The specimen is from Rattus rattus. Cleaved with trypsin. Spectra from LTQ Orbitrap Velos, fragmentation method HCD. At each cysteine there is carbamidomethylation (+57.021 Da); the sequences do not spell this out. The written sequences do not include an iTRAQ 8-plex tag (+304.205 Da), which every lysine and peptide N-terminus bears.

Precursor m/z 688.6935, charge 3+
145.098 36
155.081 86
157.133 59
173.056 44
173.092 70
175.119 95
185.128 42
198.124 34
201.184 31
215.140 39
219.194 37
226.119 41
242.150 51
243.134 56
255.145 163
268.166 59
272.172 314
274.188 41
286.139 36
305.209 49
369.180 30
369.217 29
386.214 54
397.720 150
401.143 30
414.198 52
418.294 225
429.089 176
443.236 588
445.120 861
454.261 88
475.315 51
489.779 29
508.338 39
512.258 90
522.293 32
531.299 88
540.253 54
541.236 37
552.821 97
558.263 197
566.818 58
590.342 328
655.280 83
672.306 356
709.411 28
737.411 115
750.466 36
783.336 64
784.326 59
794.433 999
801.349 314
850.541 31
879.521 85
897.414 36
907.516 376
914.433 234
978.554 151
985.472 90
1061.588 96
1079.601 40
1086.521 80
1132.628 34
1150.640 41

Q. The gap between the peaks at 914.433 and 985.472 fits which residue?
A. Between the peaks lies a gap of 71.039, matching alanine (A), for which the residue mass is 71.037.

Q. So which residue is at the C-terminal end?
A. The residue is arginine (R).

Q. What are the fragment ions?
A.
y1 +R 175.119
y2 +P 272.172
y3 +N 386.214
y4 +G 443.236
y5 +D 558.263
y6 +N 672.306
y7 +E 801.349
y8 +L 914.433
y9 +A 985.472
y10 +T 1086.521
b1 +I 418.294
b2 +G 475.315
b3 +D 590.342
b4 +F 737.411
b5 +G 794.433
b6 +L 907.516
b7 +A 978.554
b8 +T 1079.601
b9 +A 1150.640
y2-NH3 255.145
y5-H2O 540.253
y5-NH3 541.236
y6-NH3 655.280
y7-H2O 783.336
y7-NH3 784.326
y8-NH3 897.414
b8-H2O 1061.588
b9-H2O 1132.628
a4 709.411
a6 879.521
internal AT-CO 145.098
internal AT-H2O 155.081
internal LA-CO 157.133
internal GD 173.056
internal AT 173.092
internal LA 185.128
internal LE-CO 215.140
internal GLA 242.150
internal LE 243.134
internal NDGN 401.143
whole tag 305.209

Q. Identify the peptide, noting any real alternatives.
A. {"IGDFGLATALENDGNPR": "very high, 99%"}

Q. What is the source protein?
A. Interferon-induced, double-stranded RNA-activated protein kinase (Eif2ak2, Q63184, Rattus norvegicus), residues 389 to 405.

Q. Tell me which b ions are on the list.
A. b1, b2, b3, b4, b5, b6, b7, b8 and b9.